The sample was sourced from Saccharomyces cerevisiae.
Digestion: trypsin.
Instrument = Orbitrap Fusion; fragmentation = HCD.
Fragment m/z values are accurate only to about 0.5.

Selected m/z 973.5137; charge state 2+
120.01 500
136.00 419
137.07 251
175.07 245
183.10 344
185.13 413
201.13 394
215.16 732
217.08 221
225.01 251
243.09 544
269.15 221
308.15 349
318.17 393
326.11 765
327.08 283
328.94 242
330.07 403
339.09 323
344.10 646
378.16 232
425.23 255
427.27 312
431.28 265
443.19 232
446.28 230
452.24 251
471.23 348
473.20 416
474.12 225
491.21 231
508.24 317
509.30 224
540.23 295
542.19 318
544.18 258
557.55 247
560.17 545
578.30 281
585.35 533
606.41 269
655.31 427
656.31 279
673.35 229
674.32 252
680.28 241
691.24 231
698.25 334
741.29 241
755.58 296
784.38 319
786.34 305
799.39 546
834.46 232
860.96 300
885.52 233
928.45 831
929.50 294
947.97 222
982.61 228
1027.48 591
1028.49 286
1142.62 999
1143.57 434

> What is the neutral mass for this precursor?
A neutral mass of 1945.013 Da follows from (m/z − 1.00728) × 2.

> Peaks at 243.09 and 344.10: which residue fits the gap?
The match is threonine (T): gap 101.01, residue mass 101.05.

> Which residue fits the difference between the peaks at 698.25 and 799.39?
The two peaks differ by 101.14; this matches threonine (T), residue mass 101.05.

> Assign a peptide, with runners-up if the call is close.
  ELTFSLLDVETLNTTNK[+8.0142]: near certain, 99%

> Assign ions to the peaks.
immonium F at 120.01, a2 at 215.16, b2-H2O at 225.01, b2 at 243.09, y2 at 269.15, b3-H2O at 326.11, b3 at 344.10, y4 at 471.23, b4-H2O at 473.20, b4 at 491.21, b5-H2O at 560.17, b5 at 578.30, y5 at 585.35, b6-H2O at 673.35, b6-NH3 at 674.32, y6-H2O at 680.28, b6 at 691.24, y6 at 698.25, b7-H2O at 786.34, y7 at 799.39, y8 at 928.45, y8 isotope at 929.50, y9 at 1027.48, y9 isotope at 1028.49, y10 at 1142.62, y10 isotope at 1143.57

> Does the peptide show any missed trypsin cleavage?
The peptide contains none.

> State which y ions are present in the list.
y2, y4, y5, y6, y7, y8, y9 and y10.